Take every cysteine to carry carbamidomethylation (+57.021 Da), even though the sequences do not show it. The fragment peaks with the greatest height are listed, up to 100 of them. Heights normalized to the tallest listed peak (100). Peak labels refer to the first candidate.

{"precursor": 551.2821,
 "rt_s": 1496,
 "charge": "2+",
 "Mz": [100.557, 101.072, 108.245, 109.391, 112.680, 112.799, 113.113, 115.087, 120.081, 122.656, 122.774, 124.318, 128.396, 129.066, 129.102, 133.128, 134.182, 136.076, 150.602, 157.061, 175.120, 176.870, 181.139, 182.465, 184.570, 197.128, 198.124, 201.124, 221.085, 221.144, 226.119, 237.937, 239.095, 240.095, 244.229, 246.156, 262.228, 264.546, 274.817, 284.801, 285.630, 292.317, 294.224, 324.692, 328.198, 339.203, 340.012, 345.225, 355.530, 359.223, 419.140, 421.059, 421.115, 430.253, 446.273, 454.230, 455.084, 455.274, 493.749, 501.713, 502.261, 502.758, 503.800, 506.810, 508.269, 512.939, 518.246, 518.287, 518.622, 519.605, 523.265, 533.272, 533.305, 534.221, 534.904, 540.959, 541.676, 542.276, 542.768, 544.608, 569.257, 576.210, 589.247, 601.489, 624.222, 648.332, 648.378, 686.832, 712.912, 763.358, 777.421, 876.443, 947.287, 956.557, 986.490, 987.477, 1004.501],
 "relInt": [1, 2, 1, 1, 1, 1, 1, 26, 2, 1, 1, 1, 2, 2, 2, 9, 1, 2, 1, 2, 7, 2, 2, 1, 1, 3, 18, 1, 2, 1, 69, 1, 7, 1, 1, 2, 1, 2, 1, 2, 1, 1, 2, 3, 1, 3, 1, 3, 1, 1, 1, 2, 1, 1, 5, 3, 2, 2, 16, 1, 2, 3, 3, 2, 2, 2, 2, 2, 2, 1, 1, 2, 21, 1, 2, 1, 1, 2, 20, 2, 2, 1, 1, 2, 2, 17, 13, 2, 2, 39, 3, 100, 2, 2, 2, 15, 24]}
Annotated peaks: y1 (175.120), y2 (246.156), y3 (345.225), y4 (446.273), y5 (533.305), y6 (648.332), y7 (763.358), y8 (876.443), y9 (1004.501), y9(2+) (502.758), b2 (226.119), b3 (339.203), b4 (454.230), b5 (569.257), y3-NH3 (328.198), y9-H2O (986.490), y9-NH3 (987.477), y9-H2O(2+) (493.749), a2 (198.124), precursor-H2O(2+) (542.276), precursor-NH3(2+) (542.768), TV internal (201.124), DDST internal (419.140), Q immonium (101.072)
Match: PQLDDSTVAR (99%)
Modified residues: none; Elemental formula: C45H76N14O18; Cleavages seen: 9 of 9; Protein's organism: Homo sapiens; Measured neutral mass: 1100.550 Da; Stretches of unproven order: none

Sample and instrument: Sampled organism(s): Homo sapiens. Recorded for this sample: strain: SH-SY5Y; material: cells; genotype: tetracycline-inducible TrkA expression, induced; treatment: NGF, unstimulated control (SILAC mix); method: Q Exactive, triple SILAC labelling; extract: phosphopeptides, SCX fractionation and TiO2 enrichment; silac time points: 0, 10, 45 min; fraction: SCX S03_S04_S05_S06. Fragmentation = HCD.